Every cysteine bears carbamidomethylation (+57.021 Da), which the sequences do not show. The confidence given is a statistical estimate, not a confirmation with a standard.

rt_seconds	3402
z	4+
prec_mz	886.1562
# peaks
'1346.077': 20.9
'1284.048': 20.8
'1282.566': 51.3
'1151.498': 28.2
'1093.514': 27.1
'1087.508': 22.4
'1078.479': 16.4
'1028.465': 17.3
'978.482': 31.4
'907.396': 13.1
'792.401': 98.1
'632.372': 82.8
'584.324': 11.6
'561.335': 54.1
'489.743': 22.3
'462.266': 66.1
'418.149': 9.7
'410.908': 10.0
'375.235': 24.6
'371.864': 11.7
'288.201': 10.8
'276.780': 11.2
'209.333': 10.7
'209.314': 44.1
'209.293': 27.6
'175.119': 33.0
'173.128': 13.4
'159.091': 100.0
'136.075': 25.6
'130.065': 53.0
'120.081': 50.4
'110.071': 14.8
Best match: FDEHGIM[Oxidation]VLGCGPYHIGSSVEFDWCAVSSIR
Estimated confidence: more likely than not, 80%
Runners-up: another sequence or form - less likely, 20%
Ion assignments: 159.091 [imm(W)] | 792.401 [y7] | 632.372 [y6] | 462.266 [y4] | 561.335 [y5] | 1282.566 [b23^2+] | 120.081 [imm(F)] | 175.119 [y1] | 978.482 [y8] | 1093.514 [y9] | 136.075 [imm(Y)] | 375.235 [y3] | 489.743 [y8^2+] | 1028.465 [b19-18^2+] | 110.071 [imm(H)] | 288.201 [y2]

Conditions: The protein sample was treated with trypsin for digestion. Spectra were acquired by HCD fragmentation.